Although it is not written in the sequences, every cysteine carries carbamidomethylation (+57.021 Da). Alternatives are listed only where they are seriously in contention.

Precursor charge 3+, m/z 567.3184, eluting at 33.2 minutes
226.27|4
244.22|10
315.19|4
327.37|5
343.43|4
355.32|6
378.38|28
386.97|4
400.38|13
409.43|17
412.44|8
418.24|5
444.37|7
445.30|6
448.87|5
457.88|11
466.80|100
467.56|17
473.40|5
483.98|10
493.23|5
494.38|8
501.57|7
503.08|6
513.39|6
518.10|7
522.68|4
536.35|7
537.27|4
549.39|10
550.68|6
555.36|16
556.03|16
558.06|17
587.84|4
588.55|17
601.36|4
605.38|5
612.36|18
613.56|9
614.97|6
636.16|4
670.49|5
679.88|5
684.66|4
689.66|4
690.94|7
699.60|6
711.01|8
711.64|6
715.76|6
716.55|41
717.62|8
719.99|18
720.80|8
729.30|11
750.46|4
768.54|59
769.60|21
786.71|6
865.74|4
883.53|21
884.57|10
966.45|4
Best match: RSVTGSKTN[Deamidated]GVVTPAPK
Match confidence: almost certain
Alternative assignments: n/a
Theoretical neutral mass: 1698.9264 Da
Precursor mass error: +4.1 ppm
Intensity explained: 55%
Protein: DUF2934 domain-containing protein (HB770_26355, A0A2L1CS96)
Residues: 59-75
Protein's organism: Rhizobium leguminosarum
Residues the ladder does not order: R1-T4, G5-K7, P14-K17
Ions assigned: 244.22 y2 or b2; 400.38 b8-H2O++; 409.43 b8++; 412.44 y4; 444.37 b4; 457.88 b9-H2O++; 466.80 b9++; 483.98 y10-H2O++; 513.39 y5; 612.36 y6; 711.64 y7; 716.55 b7; 717.62 b7 isotope; 719.99 b15-H2O++ or y15-H2O++; 729.30 y15++ or b15++; 768.54 y8; 769.60 y8 isotope; 883.53 y9; 884.57 y9 isotope

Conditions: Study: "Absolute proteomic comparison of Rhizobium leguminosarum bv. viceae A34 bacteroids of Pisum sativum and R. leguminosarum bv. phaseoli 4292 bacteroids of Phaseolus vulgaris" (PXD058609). The sample: material: root nodule bacteroids. Enzymatic digestion was performed using trypsin. Fragment spectra were generated by CID and measured on LTQ Orbitrap. Fragment masses are of low resolution, good to about 0.5 m/z.